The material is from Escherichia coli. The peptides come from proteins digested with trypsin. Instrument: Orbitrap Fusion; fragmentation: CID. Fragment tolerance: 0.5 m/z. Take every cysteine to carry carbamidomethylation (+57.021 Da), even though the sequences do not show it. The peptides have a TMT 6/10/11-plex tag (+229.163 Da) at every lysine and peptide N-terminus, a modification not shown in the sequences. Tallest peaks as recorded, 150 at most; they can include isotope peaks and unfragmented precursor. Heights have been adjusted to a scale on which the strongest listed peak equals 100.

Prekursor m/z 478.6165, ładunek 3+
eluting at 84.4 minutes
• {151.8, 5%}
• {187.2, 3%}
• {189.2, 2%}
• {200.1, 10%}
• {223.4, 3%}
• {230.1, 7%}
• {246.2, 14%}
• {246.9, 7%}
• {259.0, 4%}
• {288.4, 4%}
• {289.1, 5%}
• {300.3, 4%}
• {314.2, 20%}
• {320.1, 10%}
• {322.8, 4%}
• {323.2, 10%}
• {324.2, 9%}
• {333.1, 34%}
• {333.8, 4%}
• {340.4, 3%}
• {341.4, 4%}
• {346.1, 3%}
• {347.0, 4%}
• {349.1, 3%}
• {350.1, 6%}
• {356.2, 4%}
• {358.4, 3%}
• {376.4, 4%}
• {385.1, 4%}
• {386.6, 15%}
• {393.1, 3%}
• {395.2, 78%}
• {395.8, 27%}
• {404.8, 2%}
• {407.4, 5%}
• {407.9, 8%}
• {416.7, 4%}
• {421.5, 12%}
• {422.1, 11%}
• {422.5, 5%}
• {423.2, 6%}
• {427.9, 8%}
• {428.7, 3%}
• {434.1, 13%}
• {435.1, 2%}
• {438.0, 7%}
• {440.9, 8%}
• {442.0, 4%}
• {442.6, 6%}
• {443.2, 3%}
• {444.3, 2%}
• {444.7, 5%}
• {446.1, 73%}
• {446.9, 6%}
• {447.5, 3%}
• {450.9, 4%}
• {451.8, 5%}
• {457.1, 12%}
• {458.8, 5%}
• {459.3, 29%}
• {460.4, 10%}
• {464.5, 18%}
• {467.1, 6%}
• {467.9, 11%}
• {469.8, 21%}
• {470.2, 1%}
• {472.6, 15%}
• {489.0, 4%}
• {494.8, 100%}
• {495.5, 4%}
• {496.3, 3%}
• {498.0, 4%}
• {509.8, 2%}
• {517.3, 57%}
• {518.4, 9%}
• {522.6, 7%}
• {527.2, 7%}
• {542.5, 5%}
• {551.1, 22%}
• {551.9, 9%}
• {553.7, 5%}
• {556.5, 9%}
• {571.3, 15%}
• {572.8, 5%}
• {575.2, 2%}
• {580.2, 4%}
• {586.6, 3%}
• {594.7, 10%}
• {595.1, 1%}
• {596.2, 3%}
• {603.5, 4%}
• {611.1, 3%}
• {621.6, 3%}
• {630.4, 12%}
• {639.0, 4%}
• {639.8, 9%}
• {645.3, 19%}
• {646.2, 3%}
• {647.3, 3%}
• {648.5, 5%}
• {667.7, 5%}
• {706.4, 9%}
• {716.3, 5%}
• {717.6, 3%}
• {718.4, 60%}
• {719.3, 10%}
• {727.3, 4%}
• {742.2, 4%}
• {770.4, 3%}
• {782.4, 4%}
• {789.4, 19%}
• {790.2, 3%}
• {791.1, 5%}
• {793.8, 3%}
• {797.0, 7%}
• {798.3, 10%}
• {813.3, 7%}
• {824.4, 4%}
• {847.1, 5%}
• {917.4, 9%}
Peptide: IVEFAQALSAR, 99%
Theoretical neutral mass: 1432.8241 Da; Error: +2.5 ppm; Intensity explained: 48%; Backbone bonds with an ion: 8 of 10; Source protein: Bifunctional purine biosynthesis protein PurH (purH, Q8X611); Taxon: Escherichia coli; Termini: one end was not made by the enzyme
Ions assigned: 246.2 -> y2; 323.2 -> y6++; 333.1 -> y3; 395.2 -> b5++; 446.1 -> y4; 459.3 -> b6++; 472.6 -> precursor-H2O+++; 494.8 -> b7++; 517.3 -> y5; 518.4 -> y5 isotope; 571.3 -> b3; 594.7 -> b9++; 630.4 -> b10++; 645.3 -> y6; 646.2 -> y6 isotope; 718.4 -> b4; 719.3 -> b4 isotope; 789.4 -> b5; 917.4 -> b6